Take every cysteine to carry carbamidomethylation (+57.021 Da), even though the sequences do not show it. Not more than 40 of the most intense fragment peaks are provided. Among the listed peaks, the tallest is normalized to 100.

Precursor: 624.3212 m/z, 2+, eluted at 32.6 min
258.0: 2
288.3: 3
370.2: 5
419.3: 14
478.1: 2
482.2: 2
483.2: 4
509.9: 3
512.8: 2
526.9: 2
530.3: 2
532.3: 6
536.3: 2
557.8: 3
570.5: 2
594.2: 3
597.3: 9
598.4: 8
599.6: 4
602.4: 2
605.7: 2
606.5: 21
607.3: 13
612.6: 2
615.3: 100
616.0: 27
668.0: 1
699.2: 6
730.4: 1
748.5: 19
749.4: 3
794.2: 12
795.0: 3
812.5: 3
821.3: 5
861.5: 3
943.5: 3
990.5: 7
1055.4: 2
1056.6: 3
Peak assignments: 288.3 y2, 370.2 b3-NH3, 419.3 y3, 483.2 b4-NH3, 532.3 y4, 597.3 b5-H2O, 699.2 b6-NH3, 748.5 y6, 749.4 y6 13C, 812.5 b7-NH3, 861.5 y7, 943.5 b8-NH3, 990.5 y8, 1056.6 b9-NH3
Interpretation: QEELDTLMLR
Posterior probability: 0.99
PTMs: none
Calculated monoisotopic mass: 1246.6227 Da
Mass error: +4.1 ppm
Bond coverage: 6 of 9
Species: Trypanosoma brucei
Measured neutral mass: 1246.628 Da
Stretches of unproven order: Q1-E2, D5-T6, L9-R10

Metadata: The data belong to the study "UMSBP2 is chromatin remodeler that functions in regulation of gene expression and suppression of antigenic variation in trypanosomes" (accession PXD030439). Species: Trypanosoma brucei. Cell lysate passed over TbUMSBP2 affinity column; high-salt eluates separated by SDS-PAGE, bands excised and trypsin-digested; peptides analysed by LC-MS/MS on LTQ Orbitrap. Conditions of this sample: material: cell lysate; treatment: affinity pull-down with TbUMSBP2 bait; extract: high-salt eluate, SDS-PAGE gel band, tryptic digest. Protease for the digest: trypsin. Which instrument and fragmentation? LTQ Orbitrap and CID. Low-resolution MS/MS; allow 0.5 m/z on fragment masses.